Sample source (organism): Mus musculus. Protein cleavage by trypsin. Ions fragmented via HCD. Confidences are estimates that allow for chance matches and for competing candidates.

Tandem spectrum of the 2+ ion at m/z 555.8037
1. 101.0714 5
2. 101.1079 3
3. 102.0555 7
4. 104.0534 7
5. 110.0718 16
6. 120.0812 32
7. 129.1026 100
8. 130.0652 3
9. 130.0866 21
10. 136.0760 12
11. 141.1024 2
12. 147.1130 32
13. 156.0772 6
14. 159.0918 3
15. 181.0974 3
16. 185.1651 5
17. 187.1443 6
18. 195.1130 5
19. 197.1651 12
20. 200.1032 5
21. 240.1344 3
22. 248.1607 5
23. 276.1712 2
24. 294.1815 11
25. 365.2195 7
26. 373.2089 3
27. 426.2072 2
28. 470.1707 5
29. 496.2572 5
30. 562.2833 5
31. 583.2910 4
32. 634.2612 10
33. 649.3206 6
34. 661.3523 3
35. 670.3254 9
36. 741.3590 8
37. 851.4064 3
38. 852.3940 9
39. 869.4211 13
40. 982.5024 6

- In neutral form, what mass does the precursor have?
  Taking the proton mass 1.00728 off the m/z and then multiplying by 2 gives 1109.593 Da.

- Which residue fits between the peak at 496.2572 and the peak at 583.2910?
  The gap is 87.0338, which matches serine (S), residue mass 87.0320.

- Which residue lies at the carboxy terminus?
  Lysine (K).

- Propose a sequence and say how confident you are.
  KIQASSMAFK
Certainty: almost certain, 99%

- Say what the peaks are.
  * 101.0714 = immonium Q
* 101.1079 = a1
* 104.0534 = immonium M
* 120.0812 = immonium F
* 129.1026 = y1-H2O
* 130.0866 = y1-NH3
* 147.1130 = y1
* 200.1032 = int QA
* 276.1712 = y2-H2O
* 294.1815 = y2
* 365.2195 = y3
* 426.2072 = y8-H2O 2+
* 496.2572 = y4
* 583.2910 = y5
* 670.3254 = y6
* 741.3590 = y7
* 851.4064 = y8-H2O
* 852.3940 = y8-NH3
* 869.4211 = y8
* 982.5024 = y9

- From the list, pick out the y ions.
  y1, y2, y3, y4, y5, y6, y7, y8 and y9.

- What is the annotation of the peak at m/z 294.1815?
  m/z 294.1815 is identified as y2, representing the last 2 residues (FK), charge 1+.